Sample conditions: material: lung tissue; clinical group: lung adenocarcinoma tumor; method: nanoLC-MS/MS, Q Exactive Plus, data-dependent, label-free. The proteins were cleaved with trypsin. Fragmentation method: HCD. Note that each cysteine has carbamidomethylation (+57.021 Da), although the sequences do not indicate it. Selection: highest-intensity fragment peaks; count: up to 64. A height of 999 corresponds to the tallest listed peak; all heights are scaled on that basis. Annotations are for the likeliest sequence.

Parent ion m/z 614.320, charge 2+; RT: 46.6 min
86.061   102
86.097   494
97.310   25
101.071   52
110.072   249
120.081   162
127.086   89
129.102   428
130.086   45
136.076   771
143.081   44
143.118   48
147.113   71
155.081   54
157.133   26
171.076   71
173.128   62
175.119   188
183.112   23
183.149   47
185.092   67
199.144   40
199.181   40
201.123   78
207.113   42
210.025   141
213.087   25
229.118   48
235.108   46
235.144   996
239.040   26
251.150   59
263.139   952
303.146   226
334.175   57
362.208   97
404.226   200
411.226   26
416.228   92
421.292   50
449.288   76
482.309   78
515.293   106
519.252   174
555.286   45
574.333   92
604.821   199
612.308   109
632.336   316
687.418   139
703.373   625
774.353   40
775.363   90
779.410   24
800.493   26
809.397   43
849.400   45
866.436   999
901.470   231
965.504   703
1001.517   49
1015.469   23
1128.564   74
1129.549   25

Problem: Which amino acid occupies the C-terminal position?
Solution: R = arginine.

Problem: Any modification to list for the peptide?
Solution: Yes, this peptide has deamidation on N7.

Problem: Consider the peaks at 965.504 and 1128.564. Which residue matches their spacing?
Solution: The observed gap, 163.060, agrees with the residue mass of tyrosine (Y), 163.063.

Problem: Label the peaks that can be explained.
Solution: 175.119 -> y1; 404.226 -> y3; 519.252 -> y4; 632.336 -> y5; 703.373 -> y6; 866.436 -> y7; 965.504 -> y8; 1128.564 -> y9; 263.139 -> b2; 362.208 -> b3; 235.144 -> a2; 201.123 -> LN(deam)-CO internal; 207.113 -> YA-CO internal; 229.118 -> LN(deam) internal; 235.108 -> YA internal; 334.175 -> VYA internal; 86.097 -> immonium L/I; 101.071 -> immonium Q; 136.076 -> immonium Y

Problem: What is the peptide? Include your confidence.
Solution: VYVYALN(deam)QTR, 0.98

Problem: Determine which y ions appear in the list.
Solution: y1, y3, y4, y5, y6, y7, y8 and y9.

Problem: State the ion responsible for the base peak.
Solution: Peak m/z 866.436 -> y7: the last 7 residues (YALNQTR), charge 1+.